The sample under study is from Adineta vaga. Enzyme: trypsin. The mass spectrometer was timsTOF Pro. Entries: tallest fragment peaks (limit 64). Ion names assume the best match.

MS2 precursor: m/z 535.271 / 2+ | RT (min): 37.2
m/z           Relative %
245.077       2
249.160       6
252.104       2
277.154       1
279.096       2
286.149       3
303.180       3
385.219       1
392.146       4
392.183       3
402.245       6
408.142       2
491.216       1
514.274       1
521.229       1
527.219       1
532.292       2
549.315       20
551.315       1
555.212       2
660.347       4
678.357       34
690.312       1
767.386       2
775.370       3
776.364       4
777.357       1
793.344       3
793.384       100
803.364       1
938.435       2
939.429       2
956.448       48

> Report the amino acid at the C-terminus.
Arginine, symbol R.

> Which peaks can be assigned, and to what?
y6 = 793.384, y7 = 956.448, y5 = 678.357, y4 = 549.315, a2 = 249.160, y3 = 402.245, y5-H2O = 660.347, y6-NH3 = 776.364, internal DEF = 392.146, y6-H2O = 775.370, b3 = 392.183, y2-NH3 = 286.149, y2 = 303.180, internal YDEF = 555.212, y7-NH3 = 939.429, y7-H2O = 938.435, internal YD = 279.096, y4-NH3 = 532.292, internal DE = 245.077, internal YDE = 408.142, y3-NH3 = 385.219, internal DEFV = 491.216, b2 = 277.154, b4 = 521.229

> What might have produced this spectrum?
IYDEFVQR, probability 99%